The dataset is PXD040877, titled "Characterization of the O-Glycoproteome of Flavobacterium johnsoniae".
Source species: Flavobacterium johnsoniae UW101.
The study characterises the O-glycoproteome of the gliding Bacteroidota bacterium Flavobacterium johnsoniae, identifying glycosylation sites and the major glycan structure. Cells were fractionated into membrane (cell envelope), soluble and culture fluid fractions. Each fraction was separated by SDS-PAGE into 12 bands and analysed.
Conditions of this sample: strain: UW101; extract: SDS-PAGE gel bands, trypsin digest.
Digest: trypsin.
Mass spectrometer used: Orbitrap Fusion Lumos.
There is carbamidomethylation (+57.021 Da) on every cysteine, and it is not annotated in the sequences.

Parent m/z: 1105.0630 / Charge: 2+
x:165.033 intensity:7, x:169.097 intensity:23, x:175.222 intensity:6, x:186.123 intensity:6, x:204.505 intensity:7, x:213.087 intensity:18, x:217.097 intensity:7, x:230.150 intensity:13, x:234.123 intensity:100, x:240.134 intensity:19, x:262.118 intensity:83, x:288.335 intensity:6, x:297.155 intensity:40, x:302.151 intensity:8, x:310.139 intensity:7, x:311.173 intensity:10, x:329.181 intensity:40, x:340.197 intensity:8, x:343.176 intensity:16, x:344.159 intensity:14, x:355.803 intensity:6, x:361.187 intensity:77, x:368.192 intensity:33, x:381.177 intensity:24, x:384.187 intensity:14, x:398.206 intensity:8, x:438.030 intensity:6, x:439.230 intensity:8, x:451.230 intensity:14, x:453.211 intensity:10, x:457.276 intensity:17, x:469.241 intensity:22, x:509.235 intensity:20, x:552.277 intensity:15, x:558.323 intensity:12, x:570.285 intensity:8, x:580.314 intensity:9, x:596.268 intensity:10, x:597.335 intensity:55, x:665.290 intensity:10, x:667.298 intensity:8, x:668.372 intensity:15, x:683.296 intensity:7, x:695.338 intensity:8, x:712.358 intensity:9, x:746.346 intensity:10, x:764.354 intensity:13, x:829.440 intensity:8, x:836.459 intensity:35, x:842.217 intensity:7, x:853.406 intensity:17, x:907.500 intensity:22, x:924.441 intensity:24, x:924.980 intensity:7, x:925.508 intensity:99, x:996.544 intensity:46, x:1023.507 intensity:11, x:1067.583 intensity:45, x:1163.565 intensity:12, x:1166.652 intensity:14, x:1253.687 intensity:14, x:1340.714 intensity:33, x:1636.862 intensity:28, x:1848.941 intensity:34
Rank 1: NFVPDPAQSSVAAPAAQTKPAAA (very strong)
Modified residues: none
Chemical formula: C97H153N27O32
Mass error: -2.7 ppm
Intensity explained: 77%
Bonds covered: 12 of 22
Taxon: Flavobacterium johnsoniae
Termini: one end was not made by the enzyme
Order not shown by the fragments: N1-F2, P4-D5, P6-Q8, P14-Q17, P20-A23
Marked peaks: 169.097 int(PA), 213.087 int(PD), 230.150 int(TK), 234.123 a2, 240.134 int(AAP), 262.118 b2, 297.155 int(PAQ), 310.139 int(PDP), 311.173 y4-H2O, 329.181 y4, 343.176 b3-H2O, 344.159 b3-NH3, 361.187 b3, 368.192 int(PAAQ), 381.177 int(PDPA), 384.187 int(PAQS), 457.276 y5, 469.241 int(PAAQT), 509.235 int(PDPAQ), 558.323 y6, 570.285 int(PAQSSV), 596.268 int(PDPAQS), 597.335 int(PAAQTK), 668.372 y7-H2O, 907.500 y10-H2O, 924.980 y20²⁺, 925.508 y10, 996.544 y11, 1067.583 y12, 1166.652 y13, 1253.687 y14, 1340.714 y15, 1636.862 y18, 1848.941 y20